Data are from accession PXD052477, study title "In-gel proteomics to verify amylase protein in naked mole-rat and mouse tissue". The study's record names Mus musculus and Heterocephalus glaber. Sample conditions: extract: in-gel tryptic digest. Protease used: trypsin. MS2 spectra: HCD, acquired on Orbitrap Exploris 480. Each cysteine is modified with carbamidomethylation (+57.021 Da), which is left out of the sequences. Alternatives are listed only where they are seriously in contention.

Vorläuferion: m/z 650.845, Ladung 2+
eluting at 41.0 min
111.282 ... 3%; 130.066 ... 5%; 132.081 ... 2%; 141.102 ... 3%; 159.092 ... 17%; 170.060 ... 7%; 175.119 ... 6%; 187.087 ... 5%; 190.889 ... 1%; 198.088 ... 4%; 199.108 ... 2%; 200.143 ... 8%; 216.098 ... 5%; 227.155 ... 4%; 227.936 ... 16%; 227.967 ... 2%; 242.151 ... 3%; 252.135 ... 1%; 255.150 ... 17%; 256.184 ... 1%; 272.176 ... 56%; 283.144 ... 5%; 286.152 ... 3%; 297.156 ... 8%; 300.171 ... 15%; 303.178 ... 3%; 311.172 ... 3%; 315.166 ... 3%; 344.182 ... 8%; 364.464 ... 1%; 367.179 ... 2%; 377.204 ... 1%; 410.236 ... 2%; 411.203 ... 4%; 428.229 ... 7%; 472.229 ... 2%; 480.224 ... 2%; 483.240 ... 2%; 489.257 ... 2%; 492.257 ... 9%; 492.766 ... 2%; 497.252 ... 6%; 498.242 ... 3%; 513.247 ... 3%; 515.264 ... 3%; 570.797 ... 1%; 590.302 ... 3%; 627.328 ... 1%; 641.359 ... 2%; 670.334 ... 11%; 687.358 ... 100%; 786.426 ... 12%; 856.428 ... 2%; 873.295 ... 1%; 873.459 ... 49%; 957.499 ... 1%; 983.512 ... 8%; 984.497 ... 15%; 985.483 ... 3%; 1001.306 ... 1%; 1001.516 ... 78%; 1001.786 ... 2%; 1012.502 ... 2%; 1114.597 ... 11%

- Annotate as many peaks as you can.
  175.12	y1 +R
303.18	y2 +Q
489.26	y3 +W
590.30	y4 +T
687.36	y5 +P
344.18	y5^2+
786.43	y6 +V
873.46	y7 +S
1001.52	y8 +Q
1114.60	y9 +I
300.17	b2 +WI
428.23	b3 +Q
515.26	b4 +S
286.15	y2-17
472.23	y3-17
670.33	y5-17
856.43	y7-17
983.51	y8-18
984.50	y8-17
492.26	y8-18^2+
411.20	b3-17
497.25	b4-18
272.18	a2
198.09	int QS-18
199.11	int PT
216.10	int QS
242.15	int IQ
297.16	int QSV-18
315.17	int QSV
513.25	int PTWQ
159.09	immonium W

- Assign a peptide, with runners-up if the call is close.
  {"WIQSVPTWQR": "99%"}

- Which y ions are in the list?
  y1, y2, y3, y4, y5, y6, y7, y8 and y9.

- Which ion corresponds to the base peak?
  The identity of the m/z 687.358 peak is y5: the last 5 residues (PTWQR), charge 1+.

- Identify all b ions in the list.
  b2, b3 and b4.